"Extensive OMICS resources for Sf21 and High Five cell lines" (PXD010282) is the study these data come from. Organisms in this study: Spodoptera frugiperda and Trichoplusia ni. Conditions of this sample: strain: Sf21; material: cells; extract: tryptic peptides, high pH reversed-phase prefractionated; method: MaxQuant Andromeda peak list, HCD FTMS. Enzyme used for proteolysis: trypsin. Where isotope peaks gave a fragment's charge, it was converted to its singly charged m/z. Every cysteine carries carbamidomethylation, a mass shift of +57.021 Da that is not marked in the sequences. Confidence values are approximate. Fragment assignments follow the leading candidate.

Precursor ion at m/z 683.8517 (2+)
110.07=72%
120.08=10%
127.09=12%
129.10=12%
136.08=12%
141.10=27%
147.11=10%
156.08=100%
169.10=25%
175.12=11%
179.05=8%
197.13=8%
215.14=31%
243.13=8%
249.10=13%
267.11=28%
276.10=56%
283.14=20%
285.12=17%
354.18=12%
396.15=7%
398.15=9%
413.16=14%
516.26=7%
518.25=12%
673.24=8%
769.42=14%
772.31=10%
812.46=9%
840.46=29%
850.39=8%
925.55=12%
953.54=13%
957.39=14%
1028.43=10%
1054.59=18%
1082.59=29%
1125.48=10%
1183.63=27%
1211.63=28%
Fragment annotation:
* 156.08 = y1 +H
* 285.12 = y2 +E
* 769.42 = b7
* 840.46 = b8 +A
* 953.54 = b9 +L
* 1082.59 = b10 +E
* 1211.63 = b11 +E
* 267.11 = y2-18
* 396.15 = y3-18
* 812.46 = a8
* 925.55 = a9
* 1054.59 = a10
* 1183.63 = a11
* 215.14 = int. LE-28
* 243.13 = int. LE
* 110.07 = immonium H
Peptide call: RLEELGAALEEH
P(correct): 90%
Precursor error: +0.0 ppm
Explained intensity: 57%
Bonds covered: 5 of 11
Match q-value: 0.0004
Specificity: one end was not made by the enzyme